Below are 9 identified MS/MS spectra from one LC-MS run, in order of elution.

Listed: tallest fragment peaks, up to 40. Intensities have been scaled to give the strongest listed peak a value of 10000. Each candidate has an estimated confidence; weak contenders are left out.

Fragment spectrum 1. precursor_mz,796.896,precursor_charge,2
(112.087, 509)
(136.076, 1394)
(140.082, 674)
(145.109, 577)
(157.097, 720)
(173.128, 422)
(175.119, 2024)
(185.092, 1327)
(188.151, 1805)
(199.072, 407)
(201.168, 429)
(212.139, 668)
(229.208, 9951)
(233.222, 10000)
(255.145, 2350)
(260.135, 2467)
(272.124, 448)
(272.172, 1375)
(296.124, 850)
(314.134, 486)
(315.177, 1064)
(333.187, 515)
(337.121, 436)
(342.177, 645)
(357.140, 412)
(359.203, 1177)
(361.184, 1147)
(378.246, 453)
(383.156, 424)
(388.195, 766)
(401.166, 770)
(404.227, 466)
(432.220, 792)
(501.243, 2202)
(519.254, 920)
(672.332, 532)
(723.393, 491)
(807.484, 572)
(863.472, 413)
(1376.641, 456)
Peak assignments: 175.119 y1 +R | 272.172 y2 +P | 359.203 y3 +S | 672.332 y6 +PSE | 260.135 b1 +(itraq4)-D | 361.184 b2 +T | 432.220 b3 +A | 519.254 b4 +S | 255.145 y2-NH3 | 342.177 y3-NH3 | 501.243 b4-H2O | 333.187 a2 | 404.227 a3 | 296.124 PSE-H2O internal | 314.134 PSE internal | 401.166 PSES internal | 112.087 Imm-R-NH3 | 145.109 whole tag
Suggested sequence: (itraq4)-DTASLSTTPSESPR (almost certain)

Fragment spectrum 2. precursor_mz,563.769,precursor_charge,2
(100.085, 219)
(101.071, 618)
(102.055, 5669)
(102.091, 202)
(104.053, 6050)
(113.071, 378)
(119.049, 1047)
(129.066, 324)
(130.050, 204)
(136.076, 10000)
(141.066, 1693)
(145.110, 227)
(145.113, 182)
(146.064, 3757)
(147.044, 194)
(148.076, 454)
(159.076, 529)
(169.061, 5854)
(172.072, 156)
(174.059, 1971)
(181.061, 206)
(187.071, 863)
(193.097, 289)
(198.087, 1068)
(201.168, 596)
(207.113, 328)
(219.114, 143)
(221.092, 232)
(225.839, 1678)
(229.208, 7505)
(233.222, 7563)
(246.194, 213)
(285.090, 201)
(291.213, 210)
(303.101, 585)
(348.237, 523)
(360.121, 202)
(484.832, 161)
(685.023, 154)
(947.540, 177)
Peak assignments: 291.213 y1 +K(itraq4) | 348.237 y2 +G | 174.059 b1 +(ac)-M | 303.101 b2 +E | 360.121 b3 +G | 285.090 b2-H2O | 146.064 a1 | 102.055 Imm-E | 104.053 Imm-M | 136.076 Imm-Y | 145.110 whole tag
Suggested sequence: (ac)-MEGGAYGAGK(itraq4) (highly likely)

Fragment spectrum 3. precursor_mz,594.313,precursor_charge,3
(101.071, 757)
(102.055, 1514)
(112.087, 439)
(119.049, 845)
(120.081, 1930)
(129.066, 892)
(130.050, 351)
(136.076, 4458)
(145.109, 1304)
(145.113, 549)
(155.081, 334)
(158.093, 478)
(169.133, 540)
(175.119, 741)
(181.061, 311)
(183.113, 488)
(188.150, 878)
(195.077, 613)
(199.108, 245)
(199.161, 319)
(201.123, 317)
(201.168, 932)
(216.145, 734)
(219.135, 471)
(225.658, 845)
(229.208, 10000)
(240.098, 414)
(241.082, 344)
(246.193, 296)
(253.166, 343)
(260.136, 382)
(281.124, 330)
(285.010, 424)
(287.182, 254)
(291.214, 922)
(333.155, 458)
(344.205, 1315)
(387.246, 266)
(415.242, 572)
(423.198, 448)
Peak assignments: 291.214 y1 +K(itraq4) | 216.145 b1 +(itraq4)-A | 287.182 b2 +A | 344.205 b3 +G | 415.242 b4 +A | 188.150 a1 | 387.246 a4 | 101.071 Imm-Q | 102.055 Imm-E | 136.076 Imm-Y | 145.109 whole tag
Suggested sequence: (itraq4)-AAGAEEYAQQEVVK(itraq4) (highly likely)

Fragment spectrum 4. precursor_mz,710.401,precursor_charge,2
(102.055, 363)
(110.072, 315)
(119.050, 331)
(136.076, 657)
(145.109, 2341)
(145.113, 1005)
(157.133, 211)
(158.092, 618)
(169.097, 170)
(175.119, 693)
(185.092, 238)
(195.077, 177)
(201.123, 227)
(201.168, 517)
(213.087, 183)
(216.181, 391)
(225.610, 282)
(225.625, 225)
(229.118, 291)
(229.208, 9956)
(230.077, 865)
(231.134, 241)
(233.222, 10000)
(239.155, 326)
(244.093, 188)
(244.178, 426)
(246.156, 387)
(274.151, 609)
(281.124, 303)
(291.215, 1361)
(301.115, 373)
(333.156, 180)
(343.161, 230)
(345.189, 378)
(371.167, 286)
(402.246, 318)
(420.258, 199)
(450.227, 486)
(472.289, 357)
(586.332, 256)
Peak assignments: 291.215 y1 +K(itraq4) | 420.258 y2 +E | 244.178 b1 +(itraq4)-V | 472.289 b3 +LD | 586.332 b4 +N | 402.246 y2-H2O | 216.181 a1 | 102.055 Imm-E | 145.109 whole tag
Suggested sequence: (itraq4)-VLDNAIETEK(itraq4) (highly likely)

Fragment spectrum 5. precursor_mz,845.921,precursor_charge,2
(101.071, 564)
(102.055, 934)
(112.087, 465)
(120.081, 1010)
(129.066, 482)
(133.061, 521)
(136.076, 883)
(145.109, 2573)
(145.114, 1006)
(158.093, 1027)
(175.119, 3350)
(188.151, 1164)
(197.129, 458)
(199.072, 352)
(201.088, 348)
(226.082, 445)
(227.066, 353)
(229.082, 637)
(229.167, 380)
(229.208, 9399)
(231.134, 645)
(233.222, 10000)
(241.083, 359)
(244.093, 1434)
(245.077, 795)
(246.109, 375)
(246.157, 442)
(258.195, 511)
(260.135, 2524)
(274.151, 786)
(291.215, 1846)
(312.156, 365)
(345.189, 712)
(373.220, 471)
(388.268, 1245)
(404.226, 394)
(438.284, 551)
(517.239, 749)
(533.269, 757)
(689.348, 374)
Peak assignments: 175.119 y1 +R | 404.226 y4 +GAT | 533.269 y5 +E | 258.195 b1 +(itraq4)-L | 158.093 y1-NH3 | 101.071 Imm-Q | 102.055 Imm-E | 112.087 Imm-R-NH3 | 145.109 whole tag
Suggested sequence: (itraq4)-LLSGEDVGQDEGATR (highly likely)

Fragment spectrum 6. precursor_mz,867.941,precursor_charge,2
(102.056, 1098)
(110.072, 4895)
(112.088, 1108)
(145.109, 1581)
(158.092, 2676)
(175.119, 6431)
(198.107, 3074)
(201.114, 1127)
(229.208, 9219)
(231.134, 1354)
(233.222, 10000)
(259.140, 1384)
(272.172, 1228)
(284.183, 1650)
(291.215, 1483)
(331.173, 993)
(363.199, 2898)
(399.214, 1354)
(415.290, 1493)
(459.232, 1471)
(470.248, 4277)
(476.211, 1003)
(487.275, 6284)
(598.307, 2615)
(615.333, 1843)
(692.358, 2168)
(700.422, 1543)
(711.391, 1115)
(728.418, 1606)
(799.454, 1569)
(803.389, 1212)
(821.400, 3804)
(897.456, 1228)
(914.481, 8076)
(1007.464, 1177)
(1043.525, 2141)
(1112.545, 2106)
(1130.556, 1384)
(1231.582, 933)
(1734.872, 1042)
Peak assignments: 175.119 y1 +R | 363.199 y3 +ST | 692.358 y6 +SLE | 821.400 y7 +E | 1007.464 y9 +AD | 487.275 b3 +(itraq4)-RAD | 615.333 b4 +Q | 728.418 b5 +L | 799.454 b6 +A | 914.481 b7 +D | 1043.525 b8 +E | 1130.556 b9 +S | 158.092 y1-NH3 | 259.140 y2-NH3 | 803.389 y7-H2O | 1231.582 y11-NH3 | 470.248 b3-NH3 | 598.307 b4-NH3 | 711.391 b5-NH3 | 897.456 b7-NH3 | 1112.545 b9-H2O | 700.422 a5 | 1734.872 prec | 102.056 Imm-E | 112.088 Imm-R-NH3 | 145.109 whole tag
Suggested sequence: (itraq4)-RADQLADESLESTR (almost certain)

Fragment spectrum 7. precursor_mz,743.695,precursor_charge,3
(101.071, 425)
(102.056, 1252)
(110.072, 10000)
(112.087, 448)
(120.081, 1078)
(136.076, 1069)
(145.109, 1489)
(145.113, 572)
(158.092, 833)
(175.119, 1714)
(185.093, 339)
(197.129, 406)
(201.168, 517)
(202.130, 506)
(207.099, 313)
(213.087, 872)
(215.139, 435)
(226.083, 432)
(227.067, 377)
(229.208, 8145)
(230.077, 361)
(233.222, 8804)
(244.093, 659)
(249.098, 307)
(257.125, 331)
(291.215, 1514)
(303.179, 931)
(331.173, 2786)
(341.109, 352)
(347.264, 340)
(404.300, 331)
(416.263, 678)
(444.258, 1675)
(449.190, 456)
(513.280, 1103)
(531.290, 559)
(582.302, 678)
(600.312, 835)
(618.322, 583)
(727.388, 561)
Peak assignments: 175.119 y1 +R | 202.130 b1 +(itraq4)-G | 331.173 b2 +E | 444.258 b3 +I | 531.290 b4 +S | 618.322 b5 +S | 158.092 y1-NH3 | 513.280 b4-H2O | 600.312 b5-H2O | 303.179 a2 | 416.263 a3 | 230.077 DN internal | 244.093 QD internal | 101.071 Imm-Q | 102.056 Imm-E | 110.072 Imm-H | 112.087 Imm-R-NH3 | 145.109 whole tag
Suggested sequence: (itraq4)-GEISSHELNNVQDNEMLR (highly likely)

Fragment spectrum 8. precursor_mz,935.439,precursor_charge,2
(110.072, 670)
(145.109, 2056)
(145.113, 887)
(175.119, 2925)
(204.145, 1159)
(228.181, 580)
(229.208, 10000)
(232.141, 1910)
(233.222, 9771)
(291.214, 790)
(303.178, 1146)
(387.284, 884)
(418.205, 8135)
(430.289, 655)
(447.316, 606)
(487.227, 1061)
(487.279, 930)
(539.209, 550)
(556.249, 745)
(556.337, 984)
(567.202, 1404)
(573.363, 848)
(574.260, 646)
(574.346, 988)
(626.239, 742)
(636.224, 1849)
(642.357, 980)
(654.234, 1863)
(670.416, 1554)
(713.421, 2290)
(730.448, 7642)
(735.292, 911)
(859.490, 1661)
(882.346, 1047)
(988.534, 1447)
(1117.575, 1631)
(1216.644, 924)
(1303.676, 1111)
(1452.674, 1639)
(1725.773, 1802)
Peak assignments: 175.119 y1 +R | 447.316 y2 +K(itraq4) | 730.448 y4 +PW | 859.490 y5 +E | 988.534 y6 +E | 1117.575 y7 +E | 1216.644 y8 +V | 1303.676 y9 +S | 1452.674 y10 +C(mmts) | 232.141 b1 +(itraq4)-S | 303.178 b2 +A | 418.205 b3 +D | 567.202 b4 +C(mmts) | 654.234 b5 +S | 882.346 b7 +VE | 430.289 y2-NH3 | 713.421 y4-NH3 | 636.224 b5-H2O | 735.292 b6-H2O | 204.145 a1 | 539.209 a4 | 626.239 a5 | 556.337 PWK(itraq4) internal | 145.109 whole tag
Suggested sequence: (itraq4)-SADC(mmts)SVEEEPWK(itraq4)R (almost certain)

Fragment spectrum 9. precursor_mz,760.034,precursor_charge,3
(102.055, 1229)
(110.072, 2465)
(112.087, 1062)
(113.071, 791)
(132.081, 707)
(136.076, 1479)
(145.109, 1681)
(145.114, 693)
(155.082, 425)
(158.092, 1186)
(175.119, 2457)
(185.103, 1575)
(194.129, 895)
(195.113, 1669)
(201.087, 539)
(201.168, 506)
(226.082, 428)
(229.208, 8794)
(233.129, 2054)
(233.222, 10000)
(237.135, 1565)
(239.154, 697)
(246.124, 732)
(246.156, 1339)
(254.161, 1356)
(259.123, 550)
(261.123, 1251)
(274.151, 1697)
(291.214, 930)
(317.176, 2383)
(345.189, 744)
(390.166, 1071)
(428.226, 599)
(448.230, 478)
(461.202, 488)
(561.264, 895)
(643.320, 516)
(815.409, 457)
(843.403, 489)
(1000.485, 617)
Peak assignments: 175.119 y1 +R | 448.230 y3 +SW | 274.151 b1 +(itraq4)-E | 345.189 b2 +A | 561.264 b4 +TD | 158.092 y1-NH3 | 428.226 b3-H2O | 246.156 a1 | 102.055 Imm-E | 112.087 Imm-R-NH3 | 136.076 Imm-Y | 145.109 whole tag
Suggested sequence: (itraq4)-EATDPRPYEAENAIESWR (highly likely)

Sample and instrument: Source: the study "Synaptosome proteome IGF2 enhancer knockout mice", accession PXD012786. Species sampled: Mus musculus. Striatal synaptosomes isolated by sucrose gradient, run briefly into SDS-PAGE, in-gel trypsin digestion, iTRAQ 4-plex labelling, high-pH reverse-phase fractionation (8 fractions), nano-LC-MS/MS on Q Exactive HF-X, data-dependent acquisition. Sample details: strain: 129S1 background; material: striatal synaptosomes; itraq channels: wild type and Igf2 enhancer knockout striatum pools. The proteins were cleaved with trypsin.